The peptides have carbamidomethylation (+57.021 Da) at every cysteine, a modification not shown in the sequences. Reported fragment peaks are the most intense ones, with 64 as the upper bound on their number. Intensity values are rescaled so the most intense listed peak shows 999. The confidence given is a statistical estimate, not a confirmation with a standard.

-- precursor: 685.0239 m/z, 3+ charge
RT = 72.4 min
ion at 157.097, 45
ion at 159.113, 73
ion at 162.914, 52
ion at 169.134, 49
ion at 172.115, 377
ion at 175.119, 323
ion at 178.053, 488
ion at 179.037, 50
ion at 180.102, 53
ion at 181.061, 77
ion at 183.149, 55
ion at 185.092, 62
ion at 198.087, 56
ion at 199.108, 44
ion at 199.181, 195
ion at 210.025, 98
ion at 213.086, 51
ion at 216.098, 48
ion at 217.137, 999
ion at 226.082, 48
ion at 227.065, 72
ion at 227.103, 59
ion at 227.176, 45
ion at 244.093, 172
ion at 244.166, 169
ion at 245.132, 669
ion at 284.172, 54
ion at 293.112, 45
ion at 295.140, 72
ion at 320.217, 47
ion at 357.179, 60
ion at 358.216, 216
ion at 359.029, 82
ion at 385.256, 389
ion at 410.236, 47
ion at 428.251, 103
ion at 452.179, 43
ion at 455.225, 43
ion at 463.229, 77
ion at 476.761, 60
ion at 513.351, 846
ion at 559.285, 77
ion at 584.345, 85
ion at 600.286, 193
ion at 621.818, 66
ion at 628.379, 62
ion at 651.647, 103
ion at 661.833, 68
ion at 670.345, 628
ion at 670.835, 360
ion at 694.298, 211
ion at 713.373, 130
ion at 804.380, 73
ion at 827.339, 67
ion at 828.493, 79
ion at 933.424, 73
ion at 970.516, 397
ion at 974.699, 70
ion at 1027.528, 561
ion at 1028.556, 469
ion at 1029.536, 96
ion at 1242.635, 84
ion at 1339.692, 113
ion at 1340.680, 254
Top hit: MILIQDPSQGPNMDKPLR (99%)
Modified residues: none
Precursor mass error: +0.1 ppm
Matched intensity: 57%
Residues the ladder does not order: M1-I2, I4-D6, S8-Q9, P11-M13, P16-L17
Annotation: {"int PS-CO": 157.097, "y1": 175.119, "int PS": 185.092, "int SQ-H2O": 198.087, "int IL-CO": 199.181, "int DP": 213.086, "int SQ": 216.098, "a2": 217.137, "int IL": 227.176, "int QD": 244.093, "b2": 245.132, "int IQD": 357.179, "b3": 358.216, "y3": 385.256, "y8-H2O++": 476.761, "y4": 513.351, "y11++": 621.818, "y5": 628.379, "y12-NH3++": 661.833, "y12++": 670.345, "y8": 970.516, "y9": 1027.528, "y11": 1242.635, "y12": 1339.692}

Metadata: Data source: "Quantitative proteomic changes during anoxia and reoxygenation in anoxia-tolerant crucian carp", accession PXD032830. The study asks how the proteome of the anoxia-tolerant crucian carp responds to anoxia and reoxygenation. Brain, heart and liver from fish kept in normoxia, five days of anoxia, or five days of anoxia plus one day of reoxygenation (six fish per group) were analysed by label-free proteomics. Digestion enzyme: trypsin. Data were collected on Q Exactive.